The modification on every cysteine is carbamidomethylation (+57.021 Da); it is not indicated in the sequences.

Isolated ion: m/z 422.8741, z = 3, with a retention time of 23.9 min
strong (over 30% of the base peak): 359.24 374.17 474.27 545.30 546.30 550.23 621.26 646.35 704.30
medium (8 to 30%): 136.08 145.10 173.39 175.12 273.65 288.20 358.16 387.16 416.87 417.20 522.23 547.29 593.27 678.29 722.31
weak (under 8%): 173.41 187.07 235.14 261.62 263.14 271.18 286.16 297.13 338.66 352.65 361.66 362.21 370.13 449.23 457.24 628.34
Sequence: DRDYATADALR
Confidence: very strong
Alternative assignments: nothing close
Modified residues: none | Formula: C52H83N17O20 | Calculated monoisotopic mass: 1265.6000 Da | Precursor error: +0.3 ppm | Cleavages seen: 8 of 10 | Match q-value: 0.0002 | Source protein: Cysteine--tRNA ligase (cysS2, A0A0D8FT03) | Taxon: Ferrimicrobium acidiphilum | Residues the ladder does not order: D1-D3
Peak annotations:
474.27  y4
621.26  b5
359.24  y3
545.30  y5
550.23  b4
646.35  y6
704.30  b6-H2O
387.16  b3
722.31  b6
593.27  a5
417.20  precursor-H2O³⁺ iso1
175.12  y1
288.20  y2
136.08  immonium Y
416.87  precursor-H2O³⁺
522.23  a4
271.18  y2-NH3
628.34  y6-H2O
457.24  y4-NH3
187.07  int(AD)
352.65  b6-H2O²⁺
361.66  b6²⁺
370.13  b3-NH3

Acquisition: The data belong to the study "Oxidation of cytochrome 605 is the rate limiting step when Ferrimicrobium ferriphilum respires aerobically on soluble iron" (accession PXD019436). The sample was taken from Ferrimicrobium acidiphilum DSM 19497. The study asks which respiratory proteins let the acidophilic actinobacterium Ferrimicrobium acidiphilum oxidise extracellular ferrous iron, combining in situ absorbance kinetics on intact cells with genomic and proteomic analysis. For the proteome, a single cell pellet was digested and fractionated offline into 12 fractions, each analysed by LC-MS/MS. The sample: run type: fraction series; strain: DSM 19497; material: cells; fraction: basic reverse phase fraction 03. Digested with trypsin. Acquisition details: instrument Orbitrap Fusion, fragmentation HCD.